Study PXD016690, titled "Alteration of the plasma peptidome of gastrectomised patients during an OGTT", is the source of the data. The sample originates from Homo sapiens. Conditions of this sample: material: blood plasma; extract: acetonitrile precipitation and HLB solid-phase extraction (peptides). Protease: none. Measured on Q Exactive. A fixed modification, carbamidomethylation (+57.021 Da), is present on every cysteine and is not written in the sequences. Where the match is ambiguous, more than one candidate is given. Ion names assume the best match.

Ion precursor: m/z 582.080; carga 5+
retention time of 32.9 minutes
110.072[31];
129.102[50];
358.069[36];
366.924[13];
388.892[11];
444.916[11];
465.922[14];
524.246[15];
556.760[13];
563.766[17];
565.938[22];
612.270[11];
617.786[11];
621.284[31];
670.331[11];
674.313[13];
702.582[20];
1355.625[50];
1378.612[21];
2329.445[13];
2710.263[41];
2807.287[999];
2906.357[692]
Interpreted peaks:
mz,ion
524.25,y(4)
556.76,y(9)^2
621.28,y(10)^2 +E
1378.61,y(11) +H
2710.26,y(22)
1355.63,y(22)^2
2807.29,y(23) +P
612.27,y(10)-H2O^2
2906.36,parent
110.07,immonium H
Suggested sequence: VPDKTVRWCAVSEHEATKCQSFRD
Estimated probability: 90%
Also possible: none
Explained intensity: 89%
Bond coverage: 6 of 23
Protein match: Serotransferrin (TF, P02787)
Taxon: Homo sapiens
Neutral mass: 2905.364 Da
Residues whose order the peaks leave open: D3-E13, A16-Q20, S21-D24